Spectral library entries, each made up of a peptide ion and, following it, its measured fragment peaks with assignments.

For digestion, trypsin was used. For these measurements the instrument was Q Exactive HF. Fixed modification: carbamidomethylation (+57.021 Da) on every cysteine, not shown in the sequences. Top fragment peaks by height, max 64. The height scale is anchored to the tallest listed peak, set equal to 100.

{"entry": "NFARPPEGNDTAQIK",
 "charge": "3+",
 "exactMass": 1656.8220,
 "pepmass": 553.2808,
 "ions": [[157.133, 6], [162.091, 4], [172.074, 8], [173.128, 4], [175.086, 36], [175.118, 22], [189.087, 4], [189.102, 6], [195.114, 4, "internal PP"], [200.102, 10, "internal AQ"], [211.118, 32], [215.138, 4], [217.098, 35], [228.144, 8, "internal AR"], [229.096, 5], [230.077, 5, "internal ND"], [234.123, 100, "a2"], [242.185, 8, "y2-H2O"], [245.092, 5, "b2-NH3"], [260.196, 39, "y2"], [262.118, 20, "b2"], [299.102, 19], [301.149, 7, "internal TAQ"], [370.242, 9, "y3-H2O"], [371.230, 20, "y3-NH3"], [375.683, 7], [388.254, 10, "y3"], [413.194, 27], [430.221, 11], [455.202, 26], [459.291, 38, "y4"], [496.833, 8], [505.895, 6], [510.244, 9], [517.762, 8], [560.340, 47, "y5"], [585.291, 17, "y11^2"], [610.252, 9], [663.344, 10, "y12^2"], [675.365, 29, "y6"], [698.862, 57, "y13^2"], [772.397, 8, "y14^2"], [773.413, 8], [830.408, 8], [837.377, 9], [846.427, 18, "y8"], [938.428, 9], [1009.476, 8], [1109.517, 8], [1137.523, 25], [1138.529, 25], [1169.568, 9, "y11"], [1222.601, 8]]}
Conf.: firm

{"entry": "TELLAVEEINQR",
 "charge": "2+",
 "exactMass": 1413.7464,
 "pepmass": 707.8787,
 "ions": [[171.113, 9, "internal AV"], [173.129, 31], [175.119, 14, "y1"], [185.129, 7, "internal LA"], [199.108, 14], [201.124, 12], [203.102, 15, "a2"], [213.159, 9], [227.175, 8, "internal LL"], [231.098, 100, "b2"], [243.133, 8, "internal EL"], [249.162, 9], [258.146, 11], [288.203, 38], [344.183, 35, "b3"], [346.161, 17], [402.951, 10], [417.219, 10, "y3"], [659.345, 14, "y5"], [788.392, 37, "y6"], [844.460, 16], [887.462, 45, "y7"], [919.685, 12], [958.497, 73, "y8"], [1054.598, 36], [1071.583, 17, "y9"]]}
Conf.: firm

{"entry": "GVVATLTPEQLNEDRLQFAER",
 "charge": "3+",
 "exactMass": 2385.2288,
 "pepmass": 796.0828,
 "ions": [[157.097, 39, "b2"], [159.091, 4], [171.112, 19, "internal VA"], [173.092, 5, "internal AT"], [175.118, 34, "y1"], [183.148, 6], [185.091, 5], [187.144, 7, "internal TL-CO"], [199.107, 9, "internal TP"], [211.143, 25], [215.138, 7, "internal TL"], [227.102, 10, "internal PE"], [228.133, 9, "internal LN"], [228.168, 5, "a3"], [254.150, 16, "internal VAT-H2O"], [256.165, 64, "b3"], [262.152, 5], [272.159, 5, "internal VAT"], [284.196, 5], [298.176, 10, "internal TLT-H2O"], [316.187, 5, "internal TLT"], [327.202, 7, "b4"], [329.181, 11], [339.238, 6], [353.215, 6], [355.160, 5, "internal PEQ"], [410.239, 7, "b5-H2O"], [424.258, 7], [448.068, 6], [460.259, 8, "y7^2"], [582.292, 6, "y9^2"], [730.366, 17], [747.485, 7], [759.885, 9, "y12^2"], [794.373, 7], [843.448, 6], [872.930, 100, "y14^2"], [901.442, 28], [907.428, 7], [919.507, 17, "y7"], [923.455, 91, "y15^2"], [970.986, 7, "y16-H2O^2"], [979.995, 51, "y16^2"], [981.494, 7], [1009.004, 7], [1030.521, 55, "y17^2"], [1057.031, 9, "y18-H2O^2"], [1057.536, 20, "y18-H2O^2 isotope"], [1066.046, 48, "y18^2"], [1116.073, 10], [1133.522, 9]]}
Conf.: firm